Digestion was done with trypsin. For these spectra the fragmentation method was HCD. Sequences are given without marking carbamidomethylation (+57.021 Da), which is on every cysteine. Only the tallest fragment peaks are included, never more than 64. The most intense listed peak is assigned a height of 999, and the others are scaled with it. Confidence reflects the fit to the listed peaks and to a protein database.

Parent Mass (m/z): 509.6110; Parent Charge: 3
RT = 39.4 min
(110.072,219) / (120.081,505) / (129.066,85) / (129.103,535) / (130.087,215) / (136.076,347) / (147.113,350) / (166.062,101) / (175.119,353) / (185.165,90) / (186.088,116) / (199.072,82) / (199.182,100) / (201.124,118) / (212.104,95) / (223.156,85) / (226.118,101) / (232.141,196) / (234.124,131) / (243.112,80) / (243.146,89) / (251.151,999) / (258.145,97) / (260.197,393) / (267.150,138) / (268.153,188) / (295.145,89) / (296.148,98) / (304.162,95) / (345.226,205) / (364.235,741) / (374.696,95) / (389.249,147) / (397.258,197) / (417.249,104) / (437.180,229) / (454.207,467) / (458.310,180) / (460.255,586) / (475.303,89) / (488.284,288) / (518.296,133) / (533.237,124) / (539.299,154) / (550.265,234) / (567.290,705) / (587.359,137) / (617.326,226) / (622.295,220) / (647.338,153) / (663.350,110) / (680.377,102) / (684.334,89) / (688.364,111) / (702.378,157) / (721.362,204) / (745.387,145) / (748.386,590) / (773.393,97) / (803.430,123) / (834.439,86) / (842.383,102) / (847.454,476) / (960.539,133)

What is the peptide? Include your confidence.
  PNGANILVTEENKK | 99%

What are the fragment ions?
129.103 → y1-H2O
130.087 → y1-NH3
147.113 → y1
212.104 → b2
243.112 → int(NGA)
374.696 → y6++
389.249 → y3
437.180 → b5-NH3
454.207 → b5
518.296 → y4
550.265 → b6-NH3
567.290 → b6
647.338 → y5
663.350 → b7-NH3
680.377 → b7
748.386 → y6
847.454 → y7
960.539 → y8

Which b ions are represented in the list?
b2, b5, b6 and b7.

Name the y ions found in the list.
y1, y3, y4, y5, y6, y7 and y8.

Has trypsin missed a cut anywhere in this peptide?
Number missed: 1, directly after K13.

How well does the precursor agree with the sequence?
The theoretical m/z is 509.6106, which gives an error of +0.8 ppm.